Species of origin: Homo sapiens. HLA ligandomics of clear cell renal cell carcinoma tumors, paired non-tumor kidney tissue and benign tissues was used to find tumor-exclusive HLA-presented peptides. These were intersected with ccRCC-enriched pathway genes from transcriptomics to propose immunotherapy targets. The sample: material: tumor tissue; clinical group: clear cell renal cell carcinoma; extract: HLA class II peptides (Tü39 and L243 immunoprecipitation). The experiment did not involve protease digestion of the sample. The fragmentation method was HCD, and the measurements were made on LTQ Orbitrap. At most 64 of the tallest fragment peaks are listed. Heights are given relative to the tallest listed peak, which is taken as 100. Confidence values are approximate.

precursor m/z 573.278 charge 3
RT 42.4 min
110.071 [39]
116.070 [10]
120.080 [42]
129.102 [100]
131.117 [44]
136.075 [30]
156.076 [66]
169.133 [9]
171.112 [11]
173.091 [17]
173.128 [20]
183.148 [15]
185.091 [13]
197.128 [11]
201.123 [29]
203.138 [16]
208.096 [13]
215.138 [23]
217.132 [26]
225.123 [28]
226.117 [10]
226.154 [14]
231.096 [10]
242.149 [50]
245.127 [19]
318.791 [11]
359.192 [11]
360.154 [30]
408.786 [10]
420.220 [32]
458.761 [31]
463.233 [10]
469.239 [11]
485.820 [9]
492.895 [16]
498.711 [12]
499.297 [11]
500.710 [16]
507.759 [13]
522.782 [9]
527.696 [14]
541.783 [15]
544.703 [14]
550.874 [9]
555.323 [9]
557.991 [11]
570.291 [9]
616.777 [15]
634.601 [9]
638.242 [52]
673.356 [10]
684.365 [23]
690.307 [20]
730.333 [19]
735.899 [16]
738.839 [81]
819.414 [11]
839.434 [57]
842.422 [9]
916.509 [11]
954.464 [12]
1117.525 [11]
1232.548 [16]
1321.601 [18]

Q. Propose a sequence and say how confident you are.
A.
1) LQPFDYDPNEKSKH - 99%

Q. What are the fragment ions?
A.
  110.071 immonium H
  120.080 immonium F
  136.075 immonium Y
  156.076 y(1)
  225.123 b(2)-NH3
  242.149 b(2)
  360.154 int PFD
  420.220 y(7)²⁺
  469.239 b(4)-NH3
  492.895 y(12)³⁺
  499.297 y(4)
  616.777 y(10)²⁺
  638.242 int PFDYD
  684.365 int PNEKSK
  690.307 y(11)²⁺
  738.839 y(12)²⁺
  839.434 y(7)
  954.464 y(8)
  1117.525 y(9)
  1232.548 y(10)